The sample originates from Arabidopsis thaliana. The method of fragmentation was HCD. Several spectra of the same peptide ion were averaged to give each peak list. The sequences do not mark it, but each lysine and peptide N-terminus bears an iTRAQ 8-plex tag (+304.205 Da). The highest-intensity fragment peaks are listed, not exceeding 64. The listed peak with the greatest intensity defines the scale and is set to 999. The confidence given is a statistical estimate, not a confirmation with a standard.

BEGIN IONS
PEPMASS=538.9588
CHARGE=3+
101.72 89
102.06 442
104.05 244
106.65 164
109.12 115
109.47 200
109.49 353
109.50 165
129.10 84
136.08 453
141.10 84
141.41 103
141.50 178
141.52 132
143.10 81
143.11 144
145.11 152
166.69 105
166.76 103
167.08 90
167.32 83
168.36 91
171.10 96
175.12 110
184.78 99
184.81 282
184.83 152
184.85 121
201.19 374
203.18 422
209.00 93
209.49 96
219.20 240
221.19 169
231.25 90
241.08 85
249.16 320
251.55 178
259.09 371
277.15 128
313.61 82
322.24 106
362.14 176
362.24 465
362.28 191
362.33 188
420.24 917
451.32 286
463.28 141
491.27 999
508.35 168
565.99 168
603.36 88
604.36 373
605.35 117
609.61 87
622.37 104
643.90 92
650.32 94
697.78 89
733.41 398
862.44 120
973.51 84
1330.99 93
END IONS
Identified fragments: y1 +K = 451.32 | y2 +G = 508.35 | y3 +N = 622.37 | b1 +D = 420.24 | b2 +A = 491.27 | b3 +I = 604.36 | b4 +E = 733.41 | b5 +E = 862.44 | y3-NH3 = 605.35 | a2 = 463.28 | imm. E = 102.06 | imm. M = 104.05
Best candidate: DAIEEMNGK
Confidence: confident
Mods: only the fixed ones; Elemental formula: C54[13C]14H115N17[15N]2O23S; Matched intensity: 34%; Backbone bonds with an ion: 8 of 8; Taxon: Arabidopsis thaliana